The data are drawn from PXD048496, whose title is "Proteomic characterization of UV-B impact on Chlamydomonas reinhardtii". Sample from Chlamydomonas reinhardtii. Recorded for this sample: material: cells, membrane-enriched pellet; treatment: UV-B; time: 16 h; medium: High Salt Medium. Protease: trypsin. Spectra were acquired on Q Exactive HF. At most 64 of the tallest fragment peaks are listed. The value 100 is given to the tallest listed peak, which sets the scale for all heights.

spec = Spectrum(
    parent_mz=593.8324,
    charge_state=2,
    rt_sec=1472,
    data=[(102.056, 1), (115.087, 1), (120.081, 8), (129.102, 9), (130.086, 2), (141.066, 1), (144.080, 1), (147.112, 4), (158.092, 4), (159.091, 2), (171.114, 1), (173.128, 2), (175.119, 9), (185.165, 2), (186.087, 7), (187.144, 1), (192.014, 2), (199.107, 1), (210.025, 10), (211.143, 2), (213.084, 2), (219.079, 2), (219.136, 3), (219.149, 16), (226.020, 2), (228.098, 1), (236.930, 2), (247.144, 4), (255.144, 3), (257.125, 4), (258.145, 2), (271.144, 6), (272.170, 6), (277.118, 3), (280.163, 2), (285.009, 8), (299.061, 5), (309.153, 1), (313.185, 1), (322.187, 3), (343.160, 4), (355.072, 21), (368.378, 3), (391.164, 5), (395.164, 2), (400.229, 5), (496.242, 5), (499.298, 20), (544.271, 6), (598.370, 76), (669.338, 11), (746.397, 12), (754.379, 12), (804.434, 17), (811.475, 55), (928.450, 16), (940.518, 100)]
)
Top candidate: VFENVVVQPR - very high
Modifications: none
Chemical formula: C54H87N15O15
Precursor mass error: -0.3 ppm
Bond coverage: 7 of 9
Protein match: Chloroplast sulfate-binding protein (Sbp, Q6QJE0)
Location: 297-306
Species: Chlamydomonas reinhardtii
Measured neutral mass: 1185.650 Da
Explained peaks: 102.056 -> Imm-E | 120.081 -> Imm-F | 158.092 -> y1-NH3 | 175.119 -> y1 | 219.149 -> a2 | 247.144 -> b2 | 255.144 -> y2-NH3 | 272.170 -> y2 | 277.118 -> int(FE) | 313.185 -> int(NVV) | 343.160 -> int(ENV) | 391.164 -> int(FEN) | 400.229 -> y3 | 499.298 -> y4 | 598.370 -> y5 | 811.475 -> y7 | 940.518 -> y8